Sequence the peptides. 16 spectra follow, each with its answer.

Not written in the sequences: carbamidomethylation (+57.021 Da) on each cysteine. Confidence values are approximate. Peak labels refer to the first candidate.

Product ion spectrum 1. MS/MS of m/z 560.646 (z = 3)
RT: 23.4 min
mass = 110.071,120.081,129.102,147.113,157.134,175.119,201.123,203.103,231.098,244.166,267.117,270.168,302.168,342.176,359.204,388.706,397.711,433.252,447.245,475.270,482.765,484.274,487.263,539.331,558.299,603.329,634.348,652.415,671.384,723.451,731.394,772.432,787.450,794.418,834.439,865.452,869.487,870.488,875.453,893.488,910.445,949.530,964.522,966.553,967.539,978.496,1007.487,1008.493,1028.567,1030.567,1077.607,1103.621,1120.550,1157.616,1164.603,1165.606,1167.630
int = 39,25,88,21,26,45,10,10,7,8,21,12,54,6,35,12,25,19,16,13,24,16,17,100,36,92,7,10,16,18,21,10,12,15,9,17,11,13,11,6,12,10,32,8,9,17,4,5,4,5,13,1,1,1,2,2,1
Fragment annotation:
ion	m/z
y1 +R	175.119
y5	603.329
y5++	302.168
y7 +AL	787.450
y10 +GSV	1030.567
y11 +H	1167.630
b8	794.418
b8++	397.711
b9 +V	893.488
b9++	447.245
b10 +A	964.522
b10++	482.765
b11 +L	1077.607
y5-CH4SO	539.331
y5-CH4SO++	270.168
y6-CH4SO	652.415
y7-CH4SO	723.451
y8-NH3	869.487
b8-H2O++	388.706
b14-NH3++	671.384
a2	129.102
imm H	110.071
Match: VGKVEHGSVALPAIM(+15.99)R - highly likely, 90%
PTMs: oxidation on M15
Elemental formula: C73H126N22O21S
Protein: Talin-1 (TLN1, Q9Y490)
Precursor neutral mass: 1678.916 Da
Order not fixed by the main ion series: V1-E5, G7-S8, P12-M15

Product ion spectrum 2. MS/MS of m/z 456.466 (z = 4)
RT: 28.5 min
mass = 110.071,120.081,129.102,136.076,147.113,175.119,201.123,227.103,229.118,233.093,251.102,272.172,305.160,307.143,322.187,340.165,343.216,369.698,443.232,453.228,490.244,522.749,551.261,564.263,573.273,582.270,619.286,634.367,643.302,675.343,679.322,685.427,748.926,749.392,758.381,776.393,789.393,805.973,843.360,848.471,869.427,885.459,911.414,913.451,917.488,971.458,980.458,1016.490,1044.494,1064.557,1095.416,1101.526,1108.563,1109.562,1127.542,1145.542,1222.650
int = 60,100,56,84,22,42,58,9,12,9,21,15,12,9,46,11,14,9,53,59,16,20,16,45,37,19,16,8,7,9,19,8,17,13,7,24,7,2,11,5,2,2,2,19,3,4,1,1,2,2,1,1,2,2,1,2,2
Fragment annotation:
ion	m/z
y1 +R	175.119
y2 +P	272.172
y4 +SM	490.244
y5 +E	619.286
y7 +AV	789.393
y8 +K	917.488
y9 +F	1064.557
b2 +DL	229.118
a2	201.123
imm H	110.071
imm F	120.081
imm Y	136.076
Match: DLYDDHFKAVESMPR - almost certain, 99%
PTMs: none
Elemental formula: C80H119N21O26S
Protein: E3 ubiquitin-protein ligase HECTD1 (HECTD1, Q9ULT8)
Precursor neutral mass: 1821.835 Da
Order not fixed by the main ion series: D1-L2, Y3-H6, A9-V10, S12-M13

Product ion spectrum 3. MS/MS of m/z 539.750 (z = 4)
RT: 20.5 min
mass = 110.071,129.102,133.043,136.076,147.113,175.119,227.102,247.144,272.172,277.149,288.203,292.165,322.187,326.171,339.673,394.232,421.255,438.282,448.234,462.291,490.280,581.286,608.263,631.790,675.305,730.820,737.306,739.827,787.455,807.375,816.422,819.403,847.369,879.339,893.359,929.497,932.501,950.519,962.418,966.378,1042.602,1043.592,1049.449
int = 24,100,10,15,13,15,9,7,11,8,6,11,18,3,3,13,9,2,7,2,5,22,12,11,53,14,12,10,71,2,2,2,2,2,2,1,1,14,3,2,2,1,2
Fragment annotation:
ion	m/z
y1 +R	175.119
y2 +L	288.203
y3 +C	448.234
y4 +C	608.263
y5 +E	737.306
y7 +PQ	962.418
y8 +S	1049.449
y10++ +GR	631.790
y11++ +S	675.305
y12++ +E	739.827
b3 +ALH	322.187
b4 +V	421.255
b5 +C	581.286
b6++ +P	339.673
b7 +E	807.375
y12-H2O++	730.820
internal-PE	227.102
imm H	110.071
imm C(cam)	133.043
Match: ALHVCPESGRSPQECCLR - almost certain, 99%
PTMs: only the fixed ones
Elemental formula: C86H142N30O29S3
Protein: Autophagy-related protein 2 homolog B (ATG2B, Q96BY7)
Precursor neutral mass: 2154.971 Da
Order not fixed by the main ion series: A1-H3, G9-R10, P12-Q13

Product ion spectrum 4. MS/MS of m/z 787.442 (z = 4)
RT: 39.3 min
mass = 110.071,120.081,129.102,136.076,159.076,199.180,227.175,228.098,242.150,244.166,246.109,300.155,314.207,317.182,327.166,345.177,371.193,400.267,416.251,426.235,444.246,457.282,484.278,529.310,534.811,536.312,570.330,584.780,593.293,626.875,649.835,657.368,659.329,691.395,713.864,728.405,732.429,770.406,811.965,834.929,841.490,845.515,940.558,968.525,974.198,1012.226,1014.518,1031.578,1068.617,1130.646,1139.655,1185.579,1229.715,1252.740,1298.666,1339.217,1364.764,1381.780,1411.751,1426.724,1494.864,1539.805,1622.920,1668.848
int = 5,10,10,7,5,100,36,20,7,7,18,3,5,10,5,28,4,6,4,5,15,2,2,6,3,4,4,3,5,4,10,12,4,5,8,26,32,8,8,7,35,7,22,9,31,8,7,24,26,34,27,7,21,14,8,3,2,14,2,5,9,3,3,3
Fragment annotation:
ion	m/z
y2 +PK	244.166
y3 +R	400.267
y4 +E	529.310
y5 +Q	657.368
y6 +A	728.405
y7 +L	841.490
y8 +V	940.558
y9 +Q	1068.617
y9++	534.811
y10 +A	1139.655
y10++	570.330
y11 +L	1252.740
y11++	626.875
y12 +E	1381.780
y12++	691.395
y13 +L	1494.864
y14 +Q	1622.920
y14++	811.965
y26+++	974.198
b2 +LL	227.175
b3 +S	314.207
b13	1411.751
y1-H2O	129.102
y12-NH3	1364.764
a2	199.180
internal-SA	159.076
internal-LQ	242.150
internal-QLE	371.193
internal-LQLE	484.278
Match: LLSAACRLQLNGNLQLELAQVLAQERPK - almost certain, 99%
PTMs: only the fixed ones
Elemental formula: C136H236N42O41S
Protein: Fatty acid synthase (FASN, P49327)
Precursor neutral mass: 3145.739 Da
Order not fixed by the main ion series: A4-N13, P27-K28

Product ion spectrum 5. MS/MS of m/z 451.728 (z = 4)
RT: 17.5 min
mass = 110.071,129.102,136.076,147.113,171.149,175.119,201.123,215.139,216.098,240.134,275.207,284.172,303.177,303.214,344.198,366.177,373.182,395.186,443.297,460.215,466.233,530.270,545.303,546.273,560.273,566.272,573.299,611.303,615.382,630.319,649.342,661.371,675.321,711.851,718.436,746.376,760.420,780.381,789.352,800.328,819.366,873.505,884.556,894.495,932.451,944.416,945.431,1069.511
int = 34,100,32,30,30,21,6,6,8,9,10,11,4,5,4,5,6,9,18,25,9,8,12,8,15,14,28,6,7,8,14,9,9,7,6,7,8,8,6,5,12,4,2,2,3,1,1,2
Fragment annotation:
ion	m/z
y1 +K	147.113
y2 +K	275.207
y6	760.420
y7 +L	873.505
y12++	746.376
y13+++ +P	530.270
b2 +NT	216.098
y1-H2O	129.102
Match: NTPCSENKLDIQEKK - highly likely, 90%
PTMs: only the fixed ones
Elemental formula: C74H126N22O28S
Protein: ATP-dependent DNA/RNA helicase DHX36 (DHX36, Q9H2U1)
Precursor neutral mass: 1802.883 Da
Order not fixed by the main ion series: N1-T2, C4-K8, D10-E13

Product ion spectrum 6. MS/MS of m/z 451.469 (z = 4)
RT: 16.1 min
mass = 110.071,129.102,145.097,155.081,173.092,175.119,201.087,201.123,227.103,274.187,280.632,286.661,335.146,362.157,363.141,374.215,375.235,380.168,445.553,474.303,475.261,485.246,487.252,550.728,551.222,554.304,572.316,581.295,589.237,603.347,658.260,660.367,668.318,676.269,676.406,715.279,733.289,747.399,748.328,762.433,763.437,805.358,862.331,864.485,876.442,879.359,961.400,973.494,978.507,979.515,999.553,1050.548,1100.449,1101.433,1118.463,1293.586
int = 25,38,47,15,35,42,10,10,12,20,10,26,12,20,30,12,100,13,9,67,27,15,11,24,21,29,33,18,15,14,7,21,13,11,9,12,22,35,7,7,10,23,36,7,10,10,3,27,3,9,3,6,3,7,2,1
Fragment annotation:
ion	m/z
y1 +R	175.119
y3 +AQ	374.215
y4 +T	475.261
y5 +P	572.316
y5++	286.661
b9+++	335.146
b10 +D	1118.463
b10-H2O	1100.449
b10-NH3	1101.433
b10-H2O++	550.728
b10-NH3++	551.222
Match: QKAKDDDDSDIPTAQR - highly likely, 90%
PTMs: none
Elemental formula: C72H119N23O31
Protein: C-Jun-amino-terminal kinase-interacting protein 4 (SPAG9, O60271)
Precursor neutral mass: 1801.847 Da
Order not fixed by the main ion series: Q1-S9, A14-Q15

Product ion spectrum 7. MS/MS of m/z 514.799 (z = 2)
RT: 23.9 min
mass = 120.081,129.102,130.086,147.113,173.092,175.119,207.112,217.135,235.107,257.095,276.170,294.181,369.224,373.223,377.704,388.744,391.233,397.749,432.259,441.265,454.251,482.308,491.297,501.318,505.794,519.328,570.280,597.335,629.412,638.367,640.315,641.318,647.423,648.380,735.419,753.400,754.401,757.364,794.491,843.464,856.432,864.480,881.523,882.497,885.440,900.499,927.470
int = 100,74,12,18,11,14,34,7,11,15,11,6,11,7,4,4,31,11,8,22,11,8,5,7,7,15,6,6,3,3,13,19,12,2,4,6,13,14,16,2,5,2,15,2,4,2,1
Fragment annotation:
ion	m/z
y1 +K	147.113
y2 +F	294.181
y3 +P	391.233
y4 +K	519.328
y5 +K	647.423
y6 +F	794.491
y6++	397.749
y7 +S	881.523
y7++	441.265
b2 +FS	235.107
b5 +FKK	638.367
b6 +P	735.419
y1-H2O	129.102
y1-NH3	130.086
y2-H2O	276.170
y3-H2O	373.223
y4-H2O	501.318
y7-H2O++	432.259
b7-H2O	864.480
a2	207.112
p-H2O++	505.794
internal-SFKK	491.297
imm F	120.081
Match: FSFKKPFK - almost certain, 99%
PTMs: none
Elemental formula: C53H77N11O10
Protein: MARCKS-related protein (MARCKSL1, P49006)
Precursor neutral mass: 1027.583 Da
Order not fixed by the main ion series: none

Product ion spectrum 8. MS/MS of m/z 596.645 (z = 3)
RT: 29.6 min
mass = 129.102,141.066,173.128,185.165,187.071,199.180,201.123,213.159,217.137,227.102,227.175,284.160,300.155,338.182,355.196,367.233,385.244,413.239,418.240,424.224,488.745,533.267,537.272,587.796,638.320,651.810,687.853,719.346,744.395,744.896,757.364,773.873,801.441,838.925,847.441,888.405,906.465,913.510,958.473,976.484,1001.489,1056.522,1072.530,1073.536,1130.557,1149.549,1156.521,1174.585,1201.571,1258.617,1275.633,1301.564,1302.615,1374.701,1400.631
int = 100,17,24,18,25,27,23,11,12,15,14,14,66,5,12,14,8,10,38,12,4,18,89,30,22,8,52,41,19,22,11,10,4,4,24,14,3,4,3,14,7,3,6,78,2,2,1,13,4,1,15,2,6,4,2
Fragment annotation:
ion	m/z
y3++ +VVK	173.128
y6 +HDC	757.364
y7 +M	888.405
y8 +I	1001.489
y9 +A	1072.530
y10 +E	1201.571
y11 +T	1302.615
y11++	651.810
y13++ +ML	773.873
y1-H2O	129.102
Match: LKMLTEAIMHDCVVK - highly likely, 90%
PTMs: only the fixed ones
Elemental formula: C77H134N20O22S3
Precursor neutral mass: 1786.913 Da
Order not fixed by the main ion series: L1-K2, M3-L4, H10-C12, V13-K15
Likely co-fragmented peptide: ADLIVTTPEKWDGVSR/3 at m/z 596.32, with b2 187.071, b3 300.155, b4 413.239, y4 418.240, y5 533.267, y6 719.346, y7 847.441, y8 976.484, y9 1073.536, y10 1174.585, y11 1275.633, y12 1374.701

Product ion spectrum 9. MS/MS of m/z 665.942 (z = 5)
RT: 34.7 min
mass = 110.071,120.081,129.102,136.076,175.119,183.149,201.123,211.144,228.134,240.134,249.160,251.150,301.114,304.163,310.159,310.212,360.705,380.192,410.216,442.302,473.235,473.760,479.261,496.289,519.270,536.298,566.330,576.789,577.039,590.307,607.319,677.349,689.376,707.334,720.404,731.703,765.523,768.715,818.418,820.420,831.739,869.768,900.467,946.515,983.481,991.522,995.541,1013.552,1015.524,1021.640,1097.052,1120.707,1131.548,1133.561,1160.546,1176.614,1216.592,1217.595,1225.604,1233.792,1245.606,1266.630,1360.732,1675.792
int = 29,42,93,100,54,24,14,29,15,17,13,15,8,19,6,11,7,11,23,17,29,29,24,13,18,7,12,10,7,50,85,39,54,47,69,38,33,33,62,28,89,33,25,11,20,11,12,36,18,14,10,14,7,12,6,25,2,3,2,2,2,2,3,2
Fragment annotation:
ion	m/z
y1 +R	175.119
y6++	410.216
y16++	1015.524
y17++ +Y	1097.052
y17+++	731.703
y20+++ +GDQ	831.739
b2 +HI	251.150
b3 +E	380.192
b4 +V	479.261
b4++	240.134
b5 +Q	607.319
b5++	304.163
b6 +I	720.404
b6++	360.705
b12++	677.349
internal-SI	201.123
internal-VQ	228.134
internal-GDQ	301.114
imm H	110.071
imm Y	136.076
Match: HIEVQILGDQYGNILHLYERDCSIQRR - highly likely, 90%
PTMs: only the fixed ones
Elemental formula: C144H229N45O44S
Protein: Pyruvate carboxylase, mitochondrial (PC, P11498)
Precursor neutral mass: 3324.674 Da
Order not fixed by the main ion series: H1-I2, G8-Q10, N13-D21, C22-R26

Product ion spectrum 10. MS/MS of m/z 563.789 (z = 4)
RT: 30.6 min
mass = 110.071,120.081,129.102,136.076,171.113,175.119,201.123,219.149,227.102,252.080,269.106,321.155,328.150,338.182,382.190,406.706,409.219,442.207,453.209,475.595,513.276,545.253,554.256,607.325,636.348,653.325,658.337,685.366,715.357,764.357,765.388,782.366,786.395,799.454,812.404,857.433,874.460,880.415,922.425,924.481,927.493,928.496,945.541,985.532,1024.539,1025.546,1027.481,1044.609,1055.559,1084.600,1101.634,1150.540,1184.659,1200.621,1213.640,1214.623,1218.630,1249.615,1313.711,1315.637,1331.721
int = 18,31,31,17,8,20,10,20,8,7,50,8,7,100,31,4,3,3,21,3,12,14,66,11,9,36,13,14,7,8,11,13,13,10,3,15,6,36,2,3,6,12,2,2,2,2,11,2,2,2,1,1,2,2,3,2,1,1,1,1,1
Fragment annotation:
ion	m/z
y1 +R	175.119
y2 +Y	338.182
y3 +D	453.209
y4 +T	554.256
y5 +V	653.325
y6 +E	782.366
y7++ +T	442.207
b2 +MH	269.106
b3 +L	382.190
b4 +Y	545.253
b5 +L	658.337
b6 +G	715.357
b7 +A	786.395
b8 +A	857.433
b9 +K	985.532
b10 +V	1084.600
b11 +E	1213.640
b11++	607.325
b13++ +VG	685.366
y2-NH3	321.155
y6-H2O	764.357
y8-H2O	922.425
y10-H2O	1150.540
y11-H2O	1249.615
internal-LG	171.113
internal-VT	201.123
imm H	110.071
imm Y	136.076
Match: MHLYLGAAKVEVGTEVTDYR - almost certain, 99%
PTMs: none
Elemental formula: C100H158N26O31S
Protein: Acetyl-CoA carboxylase 1 (ACACA, Q13085)
Precursor neutral mass: 2251.127 Da
Order not fixed by the main ion series: M1-H2, V12-G13

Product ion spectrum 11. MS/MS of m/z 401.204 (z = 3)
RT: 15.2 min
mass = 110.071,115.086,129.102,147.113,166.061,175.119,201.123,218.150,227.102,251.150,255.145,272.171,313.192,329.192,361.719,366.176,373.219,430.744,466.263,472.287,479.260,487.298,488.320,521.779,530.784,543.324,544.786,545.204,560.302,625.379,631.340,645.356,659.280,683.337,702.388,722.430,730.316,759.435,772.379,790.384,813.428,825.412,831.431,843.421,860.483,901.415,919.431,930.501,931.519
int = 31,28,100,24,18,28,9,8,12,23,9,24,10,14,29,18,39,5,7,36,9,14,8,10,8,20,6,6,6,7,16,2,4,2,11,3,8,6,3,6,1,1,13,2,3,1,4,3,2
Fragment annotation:
ion	m/z
y1 +R	175.119
y2 +P	272.171
y3 +T	373.219
y4 +V	472.287
y5 +A	543.324
y7 +SC	790.384
y8 +E	919.431
b6	659.280
b7 +A	730.316
y2-NH3	255.145
y7-H2O	772.379
y8-H2O	901.415
internal-PESCA	545.204
Match: GKPESCAVTPR - almost certain, 99%
PTMs: only the fixed ones
Elemental formula: C49H84N16O17S
Protein: Activating signal cointegrator 1 complex subunit 3 (ASCC3, Q8N3C0)
Precursor neutral mass: 1200.590 Da
Order not fixed by the main ion series: G1-P3, S5-C6

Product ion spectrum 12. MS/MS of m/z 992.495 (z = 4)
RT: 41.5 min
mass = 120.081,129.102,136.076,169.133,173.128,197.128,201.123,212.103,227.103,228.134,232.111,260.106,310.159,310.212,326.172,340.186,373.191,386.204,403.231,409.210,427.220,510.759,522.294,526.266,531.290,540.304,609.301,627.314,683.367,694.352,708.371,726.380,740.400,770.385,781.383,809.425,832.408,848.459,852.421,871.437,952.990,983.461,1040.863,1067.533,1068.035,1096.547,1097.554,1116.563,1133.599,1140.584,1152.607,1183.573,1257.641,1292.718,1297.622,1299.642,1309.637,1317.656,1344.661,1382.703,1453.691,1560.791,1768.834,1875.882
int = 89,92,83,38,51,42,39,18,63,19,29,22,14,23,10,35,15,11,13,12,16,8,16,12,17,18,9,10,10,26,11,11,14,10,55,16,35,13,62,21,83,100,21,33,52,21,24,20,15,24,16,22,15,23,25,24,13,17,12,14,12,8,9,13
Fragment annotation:
ion	m/z
y3 +QQK	403.231
y4 +Q	531.290
y5 +Y	694.352
y6 +S	781.383
y7 +A	852.421
y8 +M	983.461
y9 +I	1096.547
y10 +S	1183.573
y11 +N	1297.622
y20++	1067.533
b2 +SL	201.123
b4 +PE	427.220
b5 +I	540.304
b6 +W	726.380
y1-H2O	129.102
y3-NH3	386.204
y25-NH3++	1309.637
b4-H2O	409.210
b5-H2O	522.294
b6-H2O	708.371
b7-H2O	809.425
a2	173.128
internal-PVL	310.212
internal-LPE	340.186
internal-PEIW	526.266
internal-PEIWT	627.314
internal-PEIWTL	740.400
imm Y	136.076
y20++ 13C	1068.035
y9 13C	1097.554
Match: SLPEIWTLTYQQNSATPVLGPNSTANSIMASYQQQK - highly likely, 90%
PTMs: none
Elemental formula: C174H272N46O58S
Protein: Elongator complex protein 1 (ELP1, O95163)
Precursor neutral mass: 3965.951 Da
Order not fixed by the main ion series: S1-L2, P3-E4, T7-T16, P17-A25, Q34-K36

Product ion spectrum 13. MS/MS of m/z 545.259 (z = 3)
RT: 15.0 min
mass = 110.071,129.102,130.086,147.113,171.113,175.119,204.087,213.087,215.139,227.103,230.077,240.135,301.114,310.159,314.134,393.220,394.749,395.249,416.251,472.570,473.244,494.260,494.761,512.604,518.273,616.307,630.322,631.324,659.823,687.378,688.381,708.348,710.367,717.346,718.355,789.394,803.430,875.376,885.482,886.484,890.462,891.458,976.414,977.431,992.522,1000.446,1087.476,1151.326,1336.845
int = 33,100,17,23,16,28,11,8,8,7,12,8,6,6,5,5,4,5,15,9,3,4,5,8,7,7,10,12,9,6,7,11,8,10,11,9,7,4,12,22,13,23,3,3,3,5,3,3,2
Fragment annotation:
ion	m/z
y1 +K	147.113
y4 +PTA	416.251
y8	803.430
y11++ +YHQ	616.307
y12++ +S	659.823
y13++ +P	708.348
y13+++	472.570
y1-H2O	129.102
y1-NH3	130.086
internal-DPT	314.134
imm H	110.071
Match: MSPSYHQSKGDPTAK - highly likely, 90%
PTMs: none
Elemental formula: C69H108N20O24S
Protein: Vacuolar protein sorting-associated protein 8 homolog (VPS8, Q8N3P4)
Precursor neutral mass: 1632.755 Da
Order not fixed by the main ion series: M1-S2, Y5-Q7, S8-D11, P12-A14

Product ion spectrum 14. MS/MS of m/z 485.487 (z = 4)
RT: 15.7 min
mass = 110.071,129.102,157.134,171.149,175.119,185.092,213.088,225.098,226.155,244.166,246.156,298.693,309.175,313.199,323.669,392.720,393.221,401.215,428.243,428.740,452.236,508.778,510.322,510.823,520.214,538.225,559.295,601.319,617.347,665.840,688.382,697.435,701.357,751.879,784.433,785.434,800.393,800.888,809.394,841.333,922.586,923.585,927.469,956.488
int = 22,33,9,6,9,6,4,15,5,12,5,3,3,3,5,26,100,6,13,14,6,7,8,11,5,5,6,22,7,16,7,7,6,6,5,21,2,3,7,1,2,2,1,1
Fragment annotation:
ion	m/z
y1 +R	175.119
y2 +A	246.156
y5++ +DRE	323.669
y7++ +KE	452.236
y8++ +L	508.778
y10++ +GQ	601.319
y10+++	401.215
y11++ +E	665.840
y12++ +A	701.357
y13++ +T	751.879
y14++ +D	809.394
b2 +HS	225.098
b5 +PDT	538.225
y14-H2O++	800.393
y14-NH3++	800.888
b5-H2O	520.214
imm H	110.071
Match: HSPDTAEGQLKEDREAR - almost certain, 99%
PTMs: none
Elemental formula: C78H127N27O31
Protein: Rapamycin-insensitive companion of mTOR (RICTOR, Q6R327)
Precursor neutral mass: 1937.919 Da
Order not fixed by the main ion series: H1-S2, G8-Q9, K11-E12, D13-E15

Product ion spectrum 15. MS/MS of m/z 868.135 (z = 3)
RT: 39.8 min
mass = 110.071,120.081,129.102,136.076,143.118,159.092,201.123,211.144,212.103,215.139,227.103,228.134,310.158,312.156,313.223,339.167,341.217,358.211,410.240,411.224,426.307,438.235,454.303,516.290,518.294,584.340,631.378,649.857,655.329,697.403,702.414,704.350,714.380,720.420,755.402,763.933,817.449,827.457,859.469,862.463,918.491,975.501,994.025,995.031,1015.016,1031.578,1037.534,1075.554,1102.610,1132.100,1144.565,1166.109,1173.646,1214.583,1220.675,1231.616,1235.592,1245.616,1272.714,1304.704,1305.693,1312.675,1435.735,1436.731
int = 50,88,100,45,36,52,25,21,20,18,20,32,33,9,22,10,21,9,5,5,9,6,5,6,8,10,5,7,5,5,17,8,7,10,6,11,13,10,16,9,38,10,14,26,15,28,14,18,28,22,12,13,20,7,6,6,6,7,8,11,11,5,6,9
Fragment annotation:
ion	m/z
y4	518.294
y5 +I	631.378
y6 +A	702.414
y7 +D	817.449
y8 +T	918.491
y9 +L	1031.578
y9++	516.290
y10 +A	1102.610
y11 +A	1173.646
y13 +MM	1435.735
b3 +GLG	228.134
b4 +I	341.217
b5 +L	454.303
b11++	584.340
b12++ +M	649.857
y1-H2O	129.102
a2	143.118
a4	313.223
a5	426.307
p-NH3+++	862.463
y13 13C	1436.731
Match: GLGILSLKQQEMMAALTDAIQDKK - almost certain, 99%
PTMs: none
Elemental formula: C112H196N30O36S2
Protein: Stalled ribosome sensor GCN1 (GCN1, Q92616)
Precursor neutral mass: 2601.383 Da
Order not fixed by the main ion series: G1-G3, S6-E11, Q21-K24

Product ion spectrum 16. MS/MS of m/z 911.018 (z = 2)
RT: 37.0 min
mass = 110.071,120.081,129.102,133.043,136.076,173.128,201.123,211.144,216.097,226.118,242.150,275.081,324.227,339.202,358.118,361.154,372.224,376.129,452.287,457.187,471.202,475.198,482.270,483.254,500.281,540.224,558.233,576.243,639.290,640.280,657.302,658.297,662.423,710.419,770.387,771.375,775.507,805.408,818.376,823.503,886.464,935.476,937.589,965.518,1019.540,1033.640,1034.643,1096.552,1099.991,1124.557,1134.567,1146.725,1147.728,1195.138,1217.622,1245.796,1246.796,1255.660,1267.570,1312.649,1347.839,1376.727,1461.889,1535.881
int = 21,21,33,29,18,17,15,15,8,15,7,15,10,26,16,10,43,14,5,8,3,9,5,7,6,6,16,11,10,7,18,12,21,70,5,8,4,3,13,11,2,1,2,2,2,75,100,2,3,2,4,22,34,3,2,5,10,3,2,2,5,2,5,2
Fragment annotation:
ion	m/z
y3 +PQK	372.224
y4 +Q	500.281
y6 +PL	710.419
y7 +I	823.503
y9 +PI	1033.640
y10 +I	1146.725
y11 +V	1245.796
b2 +SL	201.123
b3 +C	361.154
b4 +N	475.198
b5 +T	576.243
y1-H2O	129.102
y4-H2O	482.270
y4-NH3	483.254
b4-H2O	457.187
b5-H2O	558.233
b6-H2O	657.302
b7-H2O	770.387
b7-NH3	771.375
a2	173.128
internal-IP	211.144
internal-NT	216.097
internal-QP	226.118
internal-LQ	242.150
internal-CN	275.081
internal-IPI	324.227
internal-PLQ	339.202
internal-CNT-H2O	358.118
internal-CNT	376.129
internal-IPLQ	452.287
internal-PIIPLQ	662.423
imm C(cam)	133.043
Match: SLCNTVIPIIPLQPQK - almost certain, 99%
PTMs: only the fixed ones
Elemental formula: C82H141N21O23S
Protein: E3 ubiquitin-protein ligase UBR1 (UBR1, Q8IWV7)
Precursor neutral mass: 1820.021 Da
Order not fixed by the main ion series: S1-L2, P8-I9, P11-L12, P14-K16

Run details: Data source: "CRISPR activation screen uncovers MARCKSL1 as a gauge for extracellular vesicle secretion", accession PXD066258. The specimen is from Homo sapiens. TurboID streptavidin pull-down gel bands; reduction, alkylation, in-gel trypsin digestion. The protease here was trypsin. Which fragmentation method? HCD.